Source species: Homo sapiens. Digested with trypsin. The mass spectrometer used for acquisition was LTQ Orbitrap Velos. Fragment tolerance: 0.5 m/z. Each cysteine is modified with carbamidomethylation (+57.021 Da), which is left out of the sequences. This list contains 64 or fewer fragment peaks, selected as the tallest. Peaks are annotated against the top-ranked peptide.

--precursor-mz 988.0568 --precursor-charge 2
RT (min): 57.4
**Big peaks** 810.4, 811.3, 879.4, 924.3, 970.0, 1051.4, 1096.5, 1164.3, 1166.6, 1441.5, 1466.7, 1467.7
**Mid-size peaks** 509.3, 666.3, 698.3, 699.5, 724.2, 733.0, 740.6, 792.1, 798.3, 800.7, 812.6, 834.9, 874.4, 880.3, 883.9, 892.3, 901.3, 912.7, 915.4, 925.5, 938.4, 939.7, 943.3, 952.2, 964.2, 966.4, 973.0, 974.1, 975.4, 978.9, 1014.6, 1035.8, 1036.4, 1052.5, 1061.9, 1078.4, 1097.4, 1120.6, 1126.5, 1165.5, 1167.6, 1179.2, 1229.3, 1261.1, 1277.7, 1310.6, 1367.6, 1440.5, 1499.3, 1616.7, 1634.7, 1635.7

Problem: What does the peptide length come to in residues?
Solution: The peptide is 19 residues long.

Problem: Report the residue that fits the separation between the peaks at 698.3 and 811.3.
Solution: A residue mass of 113.1, that of leucine or isoleucine (L/I), matches the observed gap of 113.0.

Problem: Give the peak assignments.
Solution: 509.3 [y5], 698.3 [b6], 699.5 [b6 M+1], 811.3 [b7], 874.4 [y17^2], 879.4 [y9], 880.3 [y9 M+1], 924.3 [b8], 925.5 [b8 M+1], 938.4 [y18^2], 978.9 [precursor-H2O^2], 1051.4 [y11], 1052.5 [y11 M+1], 1096.5 [b10], 1097.4 [b10 M+1], 1164.3 [y12], 1165.5 [y12 M+1], 1277.7 [y13], 1310.6 [b12], 1367.6 [b13], 1466.7 [b14], 1467.7 [b14 M+1], 1634.7 [y16], 1635.7 [y16 M+1]

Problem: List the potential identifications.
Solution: VKIGHYILGDTLGVGTFGK
Estimated confidence: 99%

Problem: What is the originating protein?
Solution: 5'-AMP-activated protein kinase catalytic subunit alpha-1 (PRKAA1, Q13131), residues 22 to 40.

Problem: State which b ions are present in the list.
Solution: b6, b7, b8, b10, b12, b13 and b14.

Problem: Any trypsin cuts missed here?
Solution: 1 found, after K2.

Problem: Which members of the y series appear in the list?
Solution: y5, y9, y11, y12, y13, y16, y17 and y18.